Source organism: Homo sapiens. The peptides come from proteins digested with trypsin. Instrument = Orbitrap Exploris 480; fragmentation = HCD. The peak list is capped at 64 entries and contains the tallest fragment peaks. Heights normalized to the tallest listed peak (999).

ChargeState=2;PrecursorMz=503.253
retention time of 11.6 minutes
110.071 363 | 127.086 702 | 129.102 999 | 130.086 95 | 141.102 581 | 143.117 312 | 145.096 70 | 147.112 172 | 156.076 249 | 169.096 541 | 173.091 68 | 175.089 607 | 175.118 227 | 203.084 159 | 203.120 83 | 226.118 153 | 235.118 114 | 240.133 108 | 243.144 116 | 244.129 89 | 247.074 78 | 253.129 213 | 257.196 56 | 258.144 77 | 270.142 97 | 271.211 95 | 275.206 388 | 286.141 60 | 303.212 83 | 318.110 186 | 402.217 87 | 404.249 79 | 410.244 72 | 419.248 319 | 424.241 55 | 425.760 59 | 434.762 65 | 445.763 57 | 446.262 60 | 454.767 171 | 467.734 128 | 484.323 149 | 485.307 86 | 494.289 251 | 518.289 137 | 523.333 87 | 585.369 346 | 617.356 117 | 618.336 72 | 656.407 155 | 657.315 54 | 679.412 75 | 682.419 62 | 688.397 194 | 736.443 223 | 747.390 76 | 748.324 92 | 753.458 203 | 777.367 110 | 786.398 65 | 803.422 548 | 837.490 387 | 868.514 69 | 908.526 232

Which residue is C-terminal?
Lysine, i.e. K.

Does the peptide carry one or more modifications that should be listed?
No reportable modification.

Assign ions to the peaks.
y1-H2O	129.102
y1-NH3	130.086
y1	147.112
a2	175.089
b2	203.084
y2-H2O	258.144
internal DAV	286.141
b3	318.110
y7(2+)	402.217
y3	404.249
y8(2+)	467.734
y4	518.289
y5	617.356
y6	688.397
y7-NH3	786.398
y7	803.422

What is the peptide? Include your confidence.
AMDAVNKEK
Estimated probability: 99%

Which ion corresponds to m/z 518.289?
At m/z 518.289: y4, corresponding to the last 4 residues (NKEK), charge 1+.

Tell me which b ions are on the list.
b2 and b3.